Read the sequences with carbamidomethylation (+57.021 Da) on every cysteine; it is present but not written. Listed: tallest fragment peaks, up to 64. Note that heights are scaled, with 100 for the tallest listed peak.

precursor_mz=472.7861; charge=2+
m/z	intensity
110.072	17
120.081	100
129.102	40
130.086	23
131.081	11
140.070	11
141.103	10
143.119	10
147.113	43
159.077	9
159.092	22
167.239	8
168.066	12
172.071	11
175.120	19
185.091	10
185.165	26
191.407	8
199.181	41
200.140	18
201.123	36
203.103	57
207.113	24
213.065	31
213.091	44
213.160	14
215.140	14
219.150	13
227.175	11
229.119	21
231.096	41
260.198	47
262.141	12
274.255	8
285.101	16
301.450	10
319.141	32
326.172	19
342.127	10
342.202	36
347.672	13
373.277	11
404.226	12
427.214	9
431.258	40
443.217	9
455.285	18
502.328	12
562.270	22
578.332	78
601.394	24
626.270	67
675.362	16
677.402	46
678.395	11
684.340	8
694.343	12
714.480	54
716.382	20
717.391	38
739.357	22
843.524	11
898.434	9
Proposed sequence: TELVEILK
Estimated confidence: fairly confident
Could also be: TEIVELLK [doubtful]
I/L variants: identical fragment masses.
Mods: none
Molecular formula: C43H77N9O14
Monoisotopic mass: 943.5590 Da
Observed mass: 943.558 Da
Residues whose order the peaks leave open: none
Ion assignments (top candidate):
129.102  y1-H2O
130.086  y1-NH3
147.113  y1
203.103  a2
213.091  b2-H2O
231.096  b2
260.198  y2
326.172  b3-H2O
342.202  int(ELV)
373.277  y3
455.285  int(LVEI)
502.328  y4
601.394  y5
714.480  y6
843.524  y7

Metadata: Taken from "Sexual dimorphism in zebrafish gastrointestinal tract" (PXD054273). Sample origin: Danio rerio. Digestion protease: trypsin. The mass spectrometer used was Q Exactive HF, with HCD as the fragmentation method.